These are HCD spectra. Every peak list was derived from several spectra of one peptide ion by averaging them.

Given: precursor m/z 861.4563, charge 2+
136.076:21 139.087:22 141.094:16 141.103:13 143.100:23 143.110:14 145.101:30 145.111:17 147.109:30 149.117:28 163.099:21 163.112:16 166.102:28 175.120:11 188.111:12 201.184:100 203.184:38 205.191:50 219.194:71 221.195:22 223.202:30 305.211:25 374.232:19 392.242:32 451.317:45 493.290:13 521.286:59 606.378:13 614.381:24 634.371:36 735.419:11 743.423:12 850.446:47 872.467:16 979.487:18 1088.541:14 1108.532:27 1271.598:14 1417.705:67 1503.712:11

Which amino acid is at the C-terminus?
Residue: lysine (K).

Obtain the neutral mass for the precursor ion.
Multiplying (m/z − 1.00728) by 2 gives a neutral mass of 1720.898 Da.

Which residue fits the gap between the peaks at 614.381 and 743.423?
Measured gap 129.042 versus residue mass 129.043: a match to glutamate (E).

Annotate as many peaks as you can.
imm Y 136.076
whole tag 305.211
b1 392.242
y1 451.317
a2 493.290
b2 521.286
a3 606.378
y2 614.381
b3 634.371
b4 735.419
y3 743.423
b5 850.446
y4 872.467
b6 979.487
y6 1088.541
b7 1108.532
b8 1271.598

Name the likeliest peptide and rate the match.
  [+304.2054]-SEITDEEYK[+304.2054] (99%)

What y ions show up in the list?
y1, y2, y3, y4 and y6.

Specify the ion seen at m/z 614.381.
It is y2 at m/z 614.381: the last 2 residues (YK), charge 1+.